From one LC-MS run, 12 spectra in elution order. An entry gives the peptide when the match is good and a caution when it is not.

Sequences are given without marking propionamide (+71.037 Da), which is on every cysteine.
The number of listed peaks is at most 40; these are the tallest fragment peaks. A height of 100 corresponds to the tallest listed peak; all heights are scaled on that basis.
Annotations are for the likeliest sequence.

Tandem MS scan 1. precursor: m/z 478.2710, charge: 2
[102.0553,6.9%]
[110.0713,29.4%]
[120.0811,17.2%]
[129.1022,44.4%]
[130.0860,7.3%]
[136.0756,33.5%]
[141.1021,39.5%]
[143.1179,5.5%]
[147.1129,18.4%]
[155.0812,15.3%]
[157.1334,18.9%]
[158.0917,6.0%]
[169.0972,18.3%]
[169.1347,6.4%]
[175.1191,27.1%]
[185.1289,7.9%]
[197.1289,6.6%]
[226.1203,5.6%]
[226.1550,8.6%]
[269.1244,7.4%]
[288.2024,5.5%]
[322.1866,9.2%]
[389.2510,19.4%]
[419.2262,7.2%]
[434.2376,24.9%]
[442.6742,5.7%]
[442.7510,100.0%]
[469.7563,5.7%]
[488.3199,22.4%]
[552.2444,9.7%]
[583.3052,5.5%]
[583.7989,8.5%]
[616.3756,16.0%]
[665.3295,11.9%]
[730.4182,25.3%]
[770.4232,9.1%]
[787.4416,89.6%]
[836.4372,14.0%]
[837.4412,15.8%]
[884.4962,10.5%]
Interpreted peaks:
141.1021 a2+
155.0812 internal PG
158.0917 y1-NH3+
169.0972 b2+
175.1191 y1+
226.1203 b3+
269.1244 internal PGN
288.2024 y2+
389.2510 y3+
434.2376 y8-NH3++
442.7510 y8++
469.7563 precursor-NH3++
488.3199 y4+
616.3756 y5+
730.4182 y6+
770.4232 y7-NH3+
787.4416 y7+
884.4962 y8+
Proposed peptide: APGNQVTLR
Estimated probability: 99%
Competing matches: none in contention
Error: +2.9 ppm | Explained intensity: 60% | Precursor neutral mass: 954.527 Da | Order not shown by the fragments: none

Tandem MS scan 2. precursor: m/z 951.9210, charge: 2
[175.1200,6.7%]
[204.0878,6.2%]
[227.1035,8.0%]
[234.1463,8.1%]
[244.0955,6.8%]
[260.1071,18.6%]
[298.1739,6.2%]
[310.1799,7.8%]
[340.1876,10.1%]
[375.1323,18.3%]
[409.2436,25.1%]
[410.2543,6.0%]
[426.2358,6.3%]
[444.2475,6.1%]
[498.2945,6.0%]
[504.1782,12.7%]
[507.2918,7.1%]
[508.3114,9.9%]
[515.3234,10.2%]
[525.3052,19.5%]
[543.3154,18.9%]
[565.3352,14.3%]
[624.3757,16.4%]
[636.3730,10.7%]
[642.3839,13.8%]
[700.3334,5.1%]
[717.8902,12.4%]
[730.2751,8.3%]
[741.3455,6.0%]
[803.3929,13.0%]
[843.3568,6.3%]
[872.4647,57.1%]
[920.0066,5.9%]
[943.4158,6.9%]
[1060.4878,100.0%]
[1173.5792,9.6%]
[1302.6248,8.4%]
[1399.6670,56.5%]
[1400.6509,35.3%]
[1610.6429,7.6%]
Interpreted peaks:
175.1200 y1+
227.1035 internal EP
244.0955 internal QD
260.1071 b2+
340.1876 internal PEL
375.1323 b3+
504.1782 b4+
700.3334 y13++
730.2751 b6+
803.3929 y7+
843.3568 b7+
943.4158 precursor-NH3++
1060.4878 y10+
1173.5792 y11+
1302.6248 y12+
1399.6670 y13+
1610.6429 b15-NH3+
Proposed peptide: MQDEPELP(ox)GSPEATETR
Estimated probability: 70%
Competing matches: anything else, 30%
Precursor neutral mass: 1901.827 Da

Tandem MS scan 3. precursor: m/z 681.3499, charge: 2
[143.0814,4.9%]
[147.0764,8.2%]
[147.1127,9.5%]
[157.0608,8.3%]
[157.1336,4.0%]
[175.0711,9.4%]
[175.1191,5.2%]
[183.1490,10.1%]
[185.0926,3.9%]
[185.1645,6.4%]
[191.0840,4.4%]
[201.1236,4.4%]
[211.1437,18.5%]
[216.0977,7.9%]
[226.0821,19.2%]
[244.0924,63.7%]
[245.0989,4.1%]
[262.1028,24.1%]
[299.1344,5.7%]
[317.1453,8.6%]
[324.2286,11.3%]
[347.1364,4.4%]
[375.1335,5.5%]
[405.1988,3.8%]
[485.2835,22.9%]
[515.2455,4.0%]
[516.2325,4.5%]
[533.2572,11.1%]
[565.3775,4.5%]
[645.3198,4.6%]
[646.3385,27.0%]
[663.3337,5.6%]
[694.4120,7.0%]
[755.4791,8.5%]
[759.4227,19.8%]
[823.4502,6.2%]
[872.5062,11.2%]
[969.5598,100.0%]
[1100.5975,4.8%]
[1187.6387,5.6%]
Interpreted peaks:
147.0764 a2+
147.1127 y1+
157.0608 b2-H2O+
175.0711 b2+
183.1490 internal PL-CO
211.1437 internal PL
244.0924 b3-H2O+
262.1028 b3+
324.2286 internal PLI
375.1335 b4-H2O+
405.1988 y3+
485.2835 y8++
515.2455 y4-H2O+
516.2325 y4-NH3+
533.2572 y4+
646.3385 y5+
694.4120 internal PLILQE
759.4227 y6+
872.5062 y7+
969.5598 y8+
1100.5975 y9+
1187.6387 y10+
Proposed peptide: SSSMPLILQEEK
Estimated probability: 99%
Competing matches: none in contention
Error: -4.1 ppm | Explained intensity: 78% | Precursor neutral mass: 1360.685 Da | Order not shown by the fragments: none

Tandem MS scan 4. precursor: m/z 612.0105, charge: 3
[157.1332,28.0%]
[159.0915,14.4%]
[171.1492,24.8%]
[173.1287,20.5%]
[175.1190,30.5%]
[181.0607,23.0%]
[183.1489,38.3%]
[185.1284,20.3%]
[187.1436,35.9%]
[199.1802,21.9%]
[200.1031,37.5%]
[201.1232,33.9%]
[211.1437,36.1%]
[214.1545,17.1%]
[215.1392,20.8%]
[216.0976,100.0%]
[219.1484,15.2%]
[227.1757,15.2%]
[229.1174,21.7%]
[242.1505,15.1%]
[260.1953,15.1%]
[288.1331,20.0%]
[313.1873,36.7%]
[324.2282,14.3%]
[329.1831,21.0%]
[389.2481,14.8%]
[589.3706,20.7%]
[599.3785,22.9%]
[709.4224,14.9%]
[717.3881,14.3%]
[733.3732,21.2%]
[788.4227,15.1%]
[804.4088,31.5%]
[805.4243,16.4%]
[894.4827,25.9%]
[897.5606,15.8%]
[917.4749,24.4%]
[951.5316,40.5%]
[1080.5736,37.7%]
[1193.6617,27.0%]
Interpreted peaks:
216.0976 b2+
260.1953 y2+
313.1873 internal QIA
329.1831 b3+
709.4224 y6+
951.5316 y9+
1080.5736 y10+
1193.6617 y11+
Proposed peptide: SQIAQILEGGQQLAHLK
Estimated probability: 90%
Competing matches: none in contention
Error: -0.6 ppm | Explained intensity: 29% | Precursor neutral mass: 1833.010 Da | Order not shown by the fragments: S1-Q2, A4-I6, G9-Q11, Q12-H15, L16-K17

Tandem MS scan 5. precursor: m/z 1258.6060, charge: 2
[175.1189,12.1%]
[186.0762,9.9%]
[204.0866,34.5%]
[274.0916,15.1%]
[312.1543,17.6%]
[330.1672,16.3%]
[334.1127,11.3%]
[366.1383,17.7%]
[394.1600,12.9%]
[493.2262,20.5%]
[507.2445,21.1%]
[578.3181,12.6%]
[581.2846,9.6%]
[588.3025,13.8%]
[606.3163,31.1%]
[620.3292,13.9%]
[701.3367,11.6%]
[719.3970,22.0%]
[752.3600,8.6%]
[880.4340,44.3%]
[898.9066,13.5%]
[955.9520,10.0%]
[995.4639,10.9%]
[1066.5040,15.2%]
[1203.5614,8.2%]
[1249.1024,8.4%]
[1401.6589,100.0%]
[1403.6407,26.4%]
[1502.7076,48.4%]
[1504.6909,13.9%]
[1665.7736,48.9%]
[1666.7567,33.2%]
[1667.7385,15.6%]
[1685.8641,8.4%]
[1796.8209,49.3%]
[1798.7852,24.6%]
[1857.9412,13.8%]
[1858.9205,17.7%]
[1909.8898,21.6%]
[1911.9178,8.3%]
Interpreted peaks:
175.1189 y1+
312.1543 b3-H2O+
330.1672 b3+
394.1600 internal TEY
493.2262 b4+
507.2445 internal TEYL
578.3181 a5+
581.2846 y4+
588.3025 b5-H2O+
606.3163 b5+
701.3367 y12++
719.3970 b6+
880.4340 y7+
898.9066 y15++
995.4639 y8+
1066.5040 y9+
1203.5614 y10+
1249.1024 precursor-H2O++
1401.6589 y12+
1502.7076 y13+
1665.7736 y14+
1796.8209 y15+
1909.8898 y16+
Proposed peptide: VTEYLIMYTPTHADGLEMQFR with an M+1 precursor
Estimated probability: 99%
Competing matches: none in contention
Explained intensity: 67% | Precursor neutral mass: 2515.197 Da (M+1 peak) | Order not shown by the fragments: V1-E3, P10-T11, G15-E17, M18-F20

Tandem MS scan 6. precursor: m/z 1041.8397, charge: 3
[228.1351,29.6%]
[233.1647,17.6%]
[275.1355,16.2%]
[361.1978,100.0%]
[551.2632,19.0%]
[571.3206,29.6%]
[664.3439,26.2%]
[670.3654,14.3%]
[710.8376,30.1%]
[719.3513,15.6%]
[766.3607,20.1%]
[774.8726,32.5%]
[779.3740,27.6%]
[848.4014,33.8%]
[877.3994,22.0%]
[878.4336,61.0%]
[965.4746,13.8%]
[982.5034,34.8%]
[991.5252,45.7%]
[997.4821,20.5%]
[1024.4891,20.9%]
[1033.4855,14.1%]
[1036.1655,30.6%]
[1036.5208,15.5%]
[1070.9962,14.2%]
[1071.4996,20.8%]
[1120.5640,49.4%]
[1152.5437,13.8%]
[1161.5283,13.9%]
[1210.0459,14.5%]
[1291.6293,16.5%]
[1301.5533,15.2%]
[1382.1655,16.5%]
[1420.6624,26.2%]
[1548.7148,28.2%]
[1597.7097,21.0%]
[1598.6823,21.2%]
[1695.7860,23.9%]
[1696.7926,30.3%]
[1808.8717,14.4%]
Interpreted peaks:
361.1978 y2+
877.3994 y6+
965.4746 b8-NH3+
982.5034 b8+
1070.9962 y17++
1071.4996 y17++ M+1
1152.5437 y18++
1161.5283 y8+
1597.7097 y12+
Proposed peptide: VIQNHLNYPFSIVSYADHFYHTDWR with an M+1 precursor
Estimated probability: 85%
Competing matches: anything else, 15%
Explained intensity: 25% | Precursor neutral mass: 3122.497 Da (M+1 peak) | Order not shown by the fragments: V1-N7, P9-V13, S14-D17, H18-F19, Y20-D23, W24-R25

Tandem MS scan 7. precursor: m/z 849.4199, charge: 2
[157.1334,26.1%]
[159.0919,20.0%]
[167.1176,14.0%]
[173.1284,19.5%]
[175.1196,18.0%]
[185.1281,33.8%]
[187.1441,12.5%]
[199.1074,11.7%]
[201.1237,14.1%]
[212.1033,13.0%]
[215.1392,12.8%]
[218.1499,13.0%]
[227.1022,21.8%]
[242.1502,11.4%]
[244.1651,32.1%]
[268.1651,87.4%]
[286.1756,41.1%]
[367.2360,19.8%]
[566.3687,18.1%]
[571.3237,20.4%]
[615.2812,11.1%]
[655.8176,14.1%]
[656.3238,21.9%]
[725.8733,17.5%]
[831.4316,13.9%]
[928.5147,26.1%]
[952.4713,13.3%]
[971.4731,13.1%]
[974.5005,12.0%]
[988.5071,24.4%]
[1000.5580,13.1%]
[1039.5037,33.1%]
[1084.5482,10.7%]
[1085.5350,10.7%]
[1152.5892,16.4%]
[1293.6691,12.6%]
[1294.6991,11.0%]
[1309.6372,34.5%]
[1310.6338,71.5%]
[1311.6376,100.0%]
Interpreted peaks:
159.0919 imm W
175.1196 y1+
212.1033 b3-H2O+
952.4713 y8+
1039.5037 y9+
1152.5892 y10+
Proposed peptide: GTAEWLSFDVTDTVR with an M+1 precursor
Estimated probability: 75%
Competing matches: anything else, 25%
Precursor neutral mass: 1696.825 Da (M+1 peak)

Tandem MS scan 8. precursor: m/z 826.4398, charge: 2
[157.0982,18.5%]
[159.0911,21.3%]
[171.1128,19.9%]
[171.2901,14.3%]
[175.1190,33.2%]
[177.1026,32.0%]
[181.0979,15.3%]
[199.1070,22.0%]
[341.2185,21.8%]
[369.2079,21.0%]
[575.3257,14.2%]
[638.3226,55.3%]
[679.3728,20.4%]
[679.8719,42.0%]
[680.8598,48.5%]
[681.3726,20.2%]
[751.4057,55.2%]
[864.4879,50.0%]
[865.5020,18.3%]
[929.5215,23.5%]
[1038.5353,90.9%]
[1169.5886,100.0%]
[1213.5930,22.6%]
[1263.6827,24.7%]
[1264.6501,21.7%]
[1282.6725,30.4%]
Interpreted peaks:
171.1128 b2+
175.1190 y1+
181.0979 internal PT-H2O
199.1070 internal PT
341.2185 a4+
369.2079 b4+
638.3226 y5+
751.4057 y6+
864.4879 y7+
1038.5353 y8+
1169.5886 y9+
1264.6501 y10-H2O+
1282.6725 y10+
Proposed peptide: LGPTLMCLLSTQFR with an M+1 precursor
Estimated probability: 99%
Competing matches: none in contention
Explained intensity: 63% | Precursor neutral mass: 1650.865 Da (M+1 peak) | Order not shown by the fragments: L1-G2, P3-T4, S10-F13

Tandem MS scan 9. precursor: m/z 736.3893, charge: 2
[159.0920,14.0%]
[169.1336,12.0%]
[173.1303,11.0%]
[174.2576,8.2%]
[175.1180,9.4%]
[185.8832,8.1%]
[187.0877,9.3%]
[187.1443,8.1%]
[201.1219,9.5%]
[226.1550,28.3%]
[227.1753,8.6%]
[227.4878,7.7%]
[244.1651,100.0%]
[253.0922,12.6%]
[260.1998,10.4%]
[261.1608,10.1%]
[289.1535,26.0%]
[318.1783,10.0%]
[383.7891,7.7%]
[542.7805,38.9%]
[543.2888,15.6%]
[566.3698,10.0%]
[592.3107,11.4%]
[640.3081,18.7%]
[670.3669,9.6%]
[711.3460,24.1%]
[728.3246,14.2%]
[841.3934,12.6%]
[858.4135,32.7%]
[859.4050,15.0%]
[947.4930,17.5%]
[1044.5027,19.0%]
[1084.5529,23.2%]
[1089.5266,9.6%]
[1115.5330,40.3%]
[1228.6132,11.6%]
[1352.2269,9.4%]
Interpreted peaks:
159.0920 imm W
226.1550 y2-H2O+
244.1651 y2+
253.0922 internal HD
261.1608 a2+
289.1535 b2+
542.7805 y9++
592.3107 y10++
640.3081 b5+
711.3460 b6+
858.4135 b7+
947.4930 y8+
1044.5027 b8+
1084.5529 y9+
1115.5330 b9+
1228.6132 b10+
Proposed peptide: (fo)-FLVHDAFWALPK
Estimated probability: 65%
Competing matches: anything else, 35%
Precursor neutral mass: 1470.764 Da

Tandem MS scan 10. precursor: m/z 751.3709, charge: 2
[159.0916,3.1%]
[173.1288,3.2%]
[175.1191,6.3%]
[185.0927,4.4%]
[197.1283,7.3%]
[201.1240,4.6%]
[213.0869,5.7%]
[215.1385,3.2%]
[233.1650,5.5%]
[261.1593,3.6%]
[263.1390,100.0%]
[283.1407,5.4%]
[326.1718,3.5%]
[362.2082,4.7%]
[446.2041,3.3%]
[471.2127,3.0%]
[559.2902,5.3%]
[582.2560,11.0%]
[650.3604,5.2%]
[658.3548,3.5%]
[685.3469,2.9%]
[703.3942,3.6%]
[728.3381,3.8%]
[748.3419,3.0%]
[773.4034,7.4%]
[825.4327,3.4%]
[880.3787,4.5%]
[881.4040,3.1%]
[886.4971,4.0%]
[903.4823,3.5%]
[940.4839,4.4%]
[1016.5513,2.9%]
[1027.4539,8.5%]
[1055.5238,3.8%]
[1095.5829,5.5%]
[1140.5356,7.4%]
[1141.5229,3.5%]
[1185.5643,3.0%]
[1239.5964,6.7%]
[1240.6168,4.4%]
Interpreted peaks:
185.0927 a2+
197.1283 internal VP
213.0869 b2+
233.1650 internal FI-CO
261.1593 internal FI
263.1390 y2+
283.1407 internal PGQ
362.2082 y3+
446.2041 internal PSNF
559.2902 internal PSNFI
582.2560 b6+
658.3548 internal PSNFIV
880.3787 b9+
1027.4539 b10+
1140.5356 b11+
1239.5964 b12+
Proposed peptide: DPSPGQPSNFIVPF
Estimated probability: 85%
Competing matches: anything else, 15%
Error: +1.6 ppm | Explained intensity: 66% | Precursor neutral mass: 1500.727 Da | Order not shown by the fragments: D1-P2, S3-Q6, P7-N9, P13-F14

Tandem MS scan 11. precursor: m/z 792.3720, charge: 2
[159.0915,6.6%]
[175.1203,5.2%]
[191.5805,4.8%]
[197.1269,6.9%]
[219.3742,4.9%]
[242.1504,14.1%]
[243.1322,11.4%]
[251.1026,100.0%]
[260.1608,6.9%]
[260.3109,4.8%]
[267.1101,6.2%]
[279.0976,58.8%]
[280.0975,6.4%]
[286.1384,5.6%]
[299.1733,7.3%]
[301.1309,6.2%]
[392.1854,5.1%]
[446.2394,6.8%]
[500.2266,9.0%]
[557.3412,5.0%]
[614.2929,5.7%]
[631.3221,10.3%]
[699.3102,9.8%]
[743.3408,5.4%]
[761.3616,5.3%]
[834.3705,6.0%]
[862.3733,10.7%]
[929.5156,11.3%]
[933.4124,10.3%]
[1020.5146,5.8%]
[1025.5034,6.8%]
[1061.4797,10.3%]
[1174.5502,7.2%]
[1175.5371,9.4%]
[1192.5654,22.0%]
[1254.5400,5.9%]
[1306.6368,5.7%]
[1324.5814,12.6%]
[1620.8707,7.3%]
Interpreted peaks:
242.1504 y2-H2O+
243.1322 y2-NH3+
251.1026 a2+
260.1608 y2+
267.1101 internal EH
279.0976 b2+
286.1384 internal LGD
301.1309 internal HY
392.1854 b3+
500.2266 internal HYAQ
614.2929 y5-NH3+
631.3221 y5+
743.3408 y6-NH3+
1020.5146 y8+
1174.5502 y10-H2O+
1175.5371 y10-NH3+
1192.5654 y10+
1324.5814 b11+
Proposed peptide: DYLGDFIEHYAQL
Estimated probability: 90%
Competing matches: none in contention
Error: -0.6 ppm | Explained intensity: 67% | Precursor neutral mass: 1582.729 Da | Order not shown by the fragments: D1-Y2, G4-D5, F6-E8, H9-A11, Q12-L13

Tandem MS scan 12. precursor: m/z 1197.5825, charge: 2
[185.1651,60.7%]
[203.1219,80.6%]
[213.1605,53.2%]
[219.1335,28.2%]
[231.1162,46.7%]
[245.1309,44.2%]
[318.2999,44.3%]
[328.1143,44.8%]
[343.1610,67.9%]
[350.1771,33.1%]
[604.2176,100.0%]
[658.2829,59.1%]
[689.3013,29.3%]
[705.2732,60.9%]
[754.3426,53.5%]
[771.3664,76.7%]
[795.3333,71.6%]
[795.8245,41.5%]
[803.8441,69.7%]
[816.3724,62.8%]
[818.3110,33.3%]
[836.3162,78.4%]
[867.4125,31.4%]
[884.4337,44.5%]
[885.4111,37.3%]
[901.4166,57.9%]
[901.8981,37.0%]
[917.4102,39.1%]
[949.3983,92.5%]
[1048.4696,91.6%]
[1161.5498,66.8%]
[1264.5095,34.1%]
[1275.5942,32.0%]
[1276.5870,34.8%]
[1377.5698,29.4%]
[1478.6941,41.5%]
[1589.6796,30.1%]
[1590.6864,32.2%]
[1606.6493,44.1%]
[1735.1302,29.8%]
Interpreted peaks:
185.1651 a2+
213.1605 b2+
219.1335 y2+
328.1143 internal PDD
343.1610 internal IND
350.1771 y3+
705.2732 internal PDDFET
816.3724 b7+
917.4102 b8+
1048.4696 b9+
1161.5498 b10+
1275.5942 b11+
1276.5870 b11+ M+1
Proposed peptide: IVPDDFETMLNSNINDLLMVT
Estimated probability: 90%
Competing matches: none in contention
Error: +0.4 ppm | Explained intensity: 33% | Precursor neutral mass: 2393.150 Da | Order not shown by the fragments: I1-V2, P3-E7, S12-L18, V20-T21

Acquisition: Sample: Mus musculus. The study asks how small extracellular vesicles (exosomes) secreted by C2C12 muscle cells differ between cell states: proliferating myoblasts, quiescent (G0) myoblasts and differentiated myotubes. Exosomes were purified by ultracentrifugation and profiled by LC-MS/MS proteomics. Conditions of this sample: strain: C2C12A2 myoblast subclone; material: small extracellular vesicles (exosomes) from culture supernatant; extract: ultracentrifugation exosome pellet, SDS-PAGE in-gel trypsin digest. The peptides come from proteins digested with trypsin. The instrument was Orbitrap Exploris 240, and the fragmentation method was HCD.